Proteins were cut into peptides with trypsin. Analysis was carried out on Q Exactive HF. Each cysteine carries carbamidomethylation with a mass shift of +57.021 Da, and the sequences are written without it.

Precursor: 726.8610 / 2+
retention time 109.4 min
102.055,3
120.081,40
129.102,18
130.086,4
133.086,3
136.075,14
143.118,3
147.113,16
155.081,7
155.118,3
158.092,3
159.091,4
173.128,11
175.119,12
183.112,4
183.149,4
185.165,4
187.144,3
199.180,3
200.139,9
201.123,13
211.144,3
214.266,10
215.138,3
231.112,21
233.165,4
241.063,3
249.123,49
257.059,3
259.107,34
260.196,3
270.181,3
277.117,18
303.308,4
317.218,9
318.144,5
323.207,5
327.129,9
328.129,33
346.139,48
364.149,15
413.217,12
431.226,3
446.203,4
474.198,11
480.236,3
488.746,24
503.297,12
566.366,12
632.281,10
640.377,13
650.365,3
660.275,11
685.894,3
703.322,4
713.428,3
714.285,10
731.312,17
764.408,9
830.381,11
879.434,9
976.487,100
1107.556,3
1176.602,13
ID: EFSLPDNFWAVK (secure, 99%)
Formula: C70H97N15O19
Theoretical neutral mass: 1451.7085 Da
Explained intensity: 67%
Backbone bonds with an ion: 9 of 11
Neutral mass: 1451.707 Da
Order not fixed by the main ion series: E1-F2, A10-V11
Labelled peaks: 147.11: y1 +K; 317.22: y3 +AV; 503.30: y4 +W; 650.37: y5 +F; 764.41: y6 +N; 879.43: y7 +D; 976.49: y8 +P; 488.75: y8 2+; 1176.60: y10 +SL; 277.12: b2 +EF; 364.15: b3 +S; 129.10: y1-H2O; 130.09: y1-NH3; 480.24: y8-NH3 2+; 259.11: b2-H2O; 346.14: b3-H2O; 102.06: a1; 249.12: a2; 173.13: int(SL-CO); 183.11: int(SL-H2O); 183.15: int(LP-CO); 201.12: int(SL); 211.14: int(LP); 327.13: int(PDN); 474.20: int(PDNF); 660.28: int(PDNFW); 731.31: int(PDNFWA); 120.08: Imm-F; 159.09: Imm-W